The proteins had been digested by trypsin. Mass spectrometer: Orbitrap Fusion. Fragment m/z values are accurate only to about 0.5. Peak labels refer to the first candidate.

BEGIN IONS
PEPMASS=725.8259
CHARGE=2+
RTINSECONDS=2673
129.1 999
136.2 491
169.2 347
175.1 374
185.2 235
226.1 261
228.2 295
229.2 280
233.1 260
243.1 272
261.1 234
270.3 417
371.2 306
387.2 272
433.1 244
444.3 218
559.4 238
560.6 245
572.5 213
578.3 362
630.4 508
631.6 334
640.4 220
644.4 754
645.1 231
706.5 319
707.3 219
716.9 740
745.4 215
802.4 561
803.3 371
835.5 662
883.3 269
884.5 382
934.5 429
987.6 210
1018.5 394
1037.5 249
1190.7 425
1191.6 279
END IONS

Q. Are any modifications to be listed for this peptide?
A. No.

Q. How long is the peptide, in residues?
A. Peptide length = 14 residues.

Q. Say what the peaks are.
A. 175.1 is y1; 387.2 is y3; 559.4 is y5; 630.4 is y6; 745.4 is y7; 802.4 is y8; 1018.5 is y10; 1190.7 is y12; 644.4 is y13++; 261.1 is b2; 433.1 is b4; 706.5 is b7; 243.1 is b2-H2O; 233.1 is a2; 716.9 is parent-H2O++; 803.3 is y8 iso1; 1191.6 is y12 iso1

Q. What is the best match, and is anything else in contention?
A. YPGDTDGDAGDLVR
Confidence: 0.99

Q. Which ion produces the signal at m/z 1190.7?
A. Peak m/z 1190.7 -> y12: the last 12 residues (GDTDGDAGDLVR), charge 1+.

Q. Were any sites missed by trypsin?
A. Missed sites: 0.

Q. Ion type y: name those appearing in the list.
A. y1, y3, y5, y6, y7, y8, y10, y12 and y13.